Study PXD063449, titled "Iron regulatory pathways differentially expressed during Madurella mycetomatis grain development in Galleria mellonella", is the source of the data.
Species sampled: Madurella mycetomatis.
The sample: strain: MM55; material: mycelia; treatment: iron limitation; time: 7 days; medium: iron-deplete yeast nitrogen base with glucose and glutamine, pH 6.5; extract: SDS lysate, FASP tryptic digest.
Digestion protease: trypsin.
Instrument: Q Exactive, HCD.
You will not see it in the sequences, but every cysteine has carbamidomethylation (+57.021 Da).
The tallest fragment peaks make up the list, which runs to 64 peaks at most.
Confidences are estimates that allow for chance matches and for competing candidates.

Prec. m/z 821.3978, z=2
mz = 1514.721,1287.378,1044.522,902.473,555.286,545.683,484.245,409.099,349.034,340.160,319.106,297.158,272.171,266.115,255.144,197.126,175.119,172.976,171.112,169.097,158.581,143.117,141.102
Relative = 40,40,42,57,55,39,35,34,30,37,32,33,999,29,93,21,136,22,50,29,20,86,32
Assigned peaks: y(1) at 175.119 | y(2) at 272.171 | y(5) at 555.286 | y(8) at 902.473 | b(2) at 171.112 | y(2)-NH3 at 255.144 | a(2) at 143.117 | PA-CO internal at 141.102 | PA internal at 169.097 | PAGN internal at 340.160
Best candidate: AVDDPAGNSFIAPDPR
Chance of being right: 90%
Chemical formula: C71H108N20O25
Precursor error: +1.0 ppm
Backbone bonds with an ion: 5 of 15
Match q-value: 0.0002
From protein: Zinc finger protein ZPR1 (MMYC01_200747, A0A175WIS4)
Organism: Madurella mycetomatis
Peptide ends: one end was not made by the enzyme
Residues the ladder does not order: A1-V2, D3-N8, S9-I11, A12-D14